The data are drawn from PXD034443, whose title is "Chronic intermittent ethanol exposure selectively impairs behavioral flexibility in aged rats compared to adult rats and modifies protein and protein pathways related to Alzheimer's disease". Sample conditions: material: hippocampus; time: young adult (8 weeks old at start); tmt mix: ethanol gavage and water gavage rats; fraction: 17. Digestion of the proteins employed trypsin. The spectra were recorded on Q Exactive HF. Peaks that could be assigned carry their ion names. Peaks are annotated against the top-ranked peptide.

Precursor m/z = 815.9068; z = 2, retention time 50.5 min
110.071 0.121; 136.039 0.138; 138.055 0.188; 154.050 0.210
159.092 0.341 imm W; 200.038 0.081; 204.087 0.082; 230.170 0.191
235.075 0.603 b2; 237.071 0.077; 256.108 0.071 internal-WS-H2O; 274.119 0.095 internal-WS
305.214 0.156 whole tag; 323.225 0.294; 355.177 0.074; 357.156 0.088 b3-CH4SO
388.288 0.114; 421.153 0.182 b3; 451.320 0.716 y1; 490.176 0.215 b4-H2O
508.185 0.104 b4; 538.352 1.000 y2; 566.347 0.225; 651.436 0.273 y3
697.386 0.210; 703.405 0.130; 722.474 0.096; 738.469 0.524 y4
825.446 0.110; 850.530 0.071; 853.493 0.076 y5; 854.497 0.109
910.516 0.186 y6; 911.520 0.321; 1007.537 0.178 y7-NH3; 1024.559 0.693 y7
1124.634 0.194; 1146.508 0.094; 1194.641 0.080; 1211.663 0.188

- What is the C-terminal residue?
  Lysine (K).

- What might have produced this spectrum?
  SM[Oxidation]WSVNGDSISK[TMTpro] (very strong)

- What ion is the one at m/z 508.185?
  m/z 508.185 is labelled b4, which refers to the first 4 residues (SMWS), charge 1+.

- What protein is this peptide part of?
  Synaptojanin-1 (Synj1, Q62910), residues 427 to 438.

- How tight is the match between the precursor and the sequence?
  The theoretical value, m/z 815.9069, yields a relative error of -0.2 ppm.